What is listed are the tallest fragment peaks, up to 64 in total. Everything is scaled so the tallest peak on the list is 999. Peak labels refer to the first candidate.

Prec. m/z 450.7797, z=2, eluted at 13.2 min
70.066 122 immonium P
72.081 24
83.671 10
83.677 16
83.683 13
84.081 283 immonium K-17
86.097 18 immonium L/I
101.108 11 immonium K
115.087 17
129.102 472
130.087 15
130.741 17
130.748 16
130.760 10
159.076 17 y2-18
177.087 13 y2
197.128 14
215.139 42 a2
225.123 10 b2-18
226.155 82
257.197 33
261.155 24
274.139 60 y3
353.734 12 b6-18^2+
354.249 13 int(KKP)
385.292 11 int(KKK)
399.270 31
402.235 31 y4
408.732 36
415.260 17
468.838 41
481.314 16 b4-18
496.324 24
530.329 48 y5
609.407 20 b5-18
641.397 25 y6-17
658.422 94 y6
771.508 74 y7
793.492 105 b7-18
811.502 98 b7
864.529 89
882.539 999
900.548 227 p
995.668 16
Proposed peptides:
1. ELKKKPSA [confident]
Modified residues: none
Monoisotopic mass: 899.5440 Da
Precursor error: +0.9 ppm
Share of listed intensity explained: 40%
Backbone bonds with an ion: 7 of 7
Source protein: CXXC-type zinc finger protein 5 (CXXC5, Q7LFL8)
Location: 298-305
Observed mass: 899.545 Da

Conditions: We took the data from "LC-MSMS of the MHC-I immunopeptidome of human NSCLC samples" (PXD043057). The biological material was derived from Homo sapiens. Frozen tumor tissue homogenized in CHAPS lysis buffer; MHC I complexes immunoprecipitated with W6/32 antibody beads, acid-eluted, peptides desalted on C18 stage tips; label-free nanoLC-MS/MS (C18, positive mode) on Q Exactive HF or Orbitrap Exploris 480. Conditions of this sample: material: lung tumor tissue; clinical group: non-small cell lung carcinoma; extract: MHC class I immunoprecipitation (W6/32), eluted peptides. The peptides were analyzed without enzymatic digestion.